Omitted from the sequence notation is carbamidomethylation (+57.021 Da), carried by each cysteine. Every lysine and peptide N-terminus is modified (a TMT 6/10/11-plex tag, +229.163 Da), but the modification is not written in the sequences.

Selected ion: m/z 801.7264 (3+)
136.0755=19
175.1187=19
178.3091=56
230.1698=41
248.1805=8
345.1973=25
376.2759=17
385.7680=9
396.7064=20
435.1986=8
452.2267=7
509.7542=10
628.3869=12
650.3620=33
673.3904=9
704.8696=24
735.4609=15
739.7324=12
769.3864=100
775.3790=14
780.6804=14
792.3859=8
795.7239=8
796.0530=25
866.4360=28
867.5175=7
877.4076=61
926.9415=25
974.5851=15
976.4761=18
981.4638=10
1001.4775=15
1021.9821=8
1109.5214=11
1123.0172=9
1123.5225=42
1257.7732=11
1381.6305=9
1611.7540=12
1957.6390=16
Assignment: MSMGRPEYLQDTDVVYNR
Chance of being right: 0.99
Calculated monoisotopic mass: 2402.1562 Da; Explained intensity: 48%; Bonds covered: 10 of 17; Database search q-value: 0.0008; Order not fixed by the main ion series: S2-R5, P6-E7, Y8-L9, T12-D13, Y16-N17
Matched peaks: b13++ at 877.4076 | cleaved tag at 230.1698 | y5+ at 650.3620 | y7+ at 866.4360 | precursor-NH3+++ at 796.0530 | b14++ at 926.9415 | b5++ at 396.7064 | y1+ at 175.1187 | Y immonium at 136.0755 | b15++ at 976.4761 | b7-NH3+ at 1001.4775 | b5-NH3+ at 775.3790 | y13+ at 1611.7540 | y9+ at 1109.5214 | y8+ at 981.4638 | b7++ at 509.7542 | y3-NH3+ at 435.1986 | precursor-H2O+++ at 795.7239 | y17++ at 1021.9821 | y3+ at 452.2267

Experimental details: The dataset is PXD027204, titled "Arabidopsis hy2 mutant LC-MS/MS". The sample analysed here came from Arabidopsis thaliana. The study asks how the phytochromobilin synthase gene HY2 takes part in the salt stress response of Arabidopsis. Seedlings of wild type (Col-4) and the hy2 mutant were treated with 200 mM NaCl or water (mock) for 5 h. Proteins were compared by TMT6-labelled quantitative proteomics with peptide pre-fractionation. Seedlings lysed in urea/SDS buffer, FASP digestion, TMT6 labelling, offline pre-fractionation on Ultimate 3000, nano-LC-MS/MS on Orbitrap Fusion Lumos with EASY-nLC; Proteome Discoverer 2.1 and Scaffold Q+. Recorded for this sample: strain: Col-4; material: seedlings; genotype: wild type; medium: half-strength Murashige and Skoog, 1% sucrose, agar; fraction: 5. Protease used: trypsin. The instrument in this experiment was Orbitrap Fusion Lumos; ions were fragmented by HCD.